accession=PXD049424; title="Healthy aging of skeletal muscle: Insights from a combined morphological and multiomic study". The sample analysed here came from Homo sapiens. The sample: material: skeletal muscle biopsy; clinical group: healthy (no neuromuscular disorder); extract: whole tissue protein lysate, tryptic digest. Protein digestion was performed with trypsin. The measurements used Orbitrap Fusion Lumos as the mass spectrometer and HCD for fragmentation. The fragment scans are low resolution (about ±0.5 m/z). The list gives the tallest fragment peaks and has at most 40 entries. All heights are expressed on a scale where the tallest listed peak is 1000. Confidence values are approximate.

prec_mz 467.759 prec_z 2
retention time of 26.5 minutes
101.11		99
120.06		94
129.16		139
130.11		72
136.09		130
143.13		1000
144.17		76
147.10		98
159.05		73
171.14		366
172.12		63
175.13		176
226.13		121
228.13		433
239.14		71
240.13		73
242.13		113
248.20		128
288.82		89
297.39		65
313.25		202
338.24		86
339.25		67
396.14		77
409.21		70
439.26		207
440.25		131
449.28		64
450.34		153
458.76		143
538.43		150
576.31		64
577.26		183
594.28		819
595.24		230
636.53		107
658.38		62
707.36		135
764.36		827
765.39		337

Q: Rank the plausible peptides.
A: GLGLQGAYR
Posterior probability: 0.99
Lower-ranked matches: none

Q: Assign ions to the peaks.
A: 143.13 = a2; 764.36 = y7; 594.28 = y5; 228.13 = b3; 171.14 = b2; 765.39 = y7 isotope; 595.24 = y5 isotope; 439.26 = y8^2+; 313.25 = a4; 577.26 = y5-17; 175.13 = y1; 458.76 = precursor-18^2+; 707.36 = y6; 136.09 = immonium Y; 338.24 = y2; 409.21 = y3; 449.28 = y4-17; 576.31 = y5-18

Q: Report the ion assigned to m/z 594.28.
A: m/z 594.28 is identified as y5, representing the last 5 residues (QGAYR), charge 1+.

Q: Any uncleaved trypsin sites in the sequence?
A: Count: 0.

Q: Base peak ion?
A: The peak at m/z 143.13 is the ion a2, which here means the first 2 residues (GL), charge 1+, minus CO.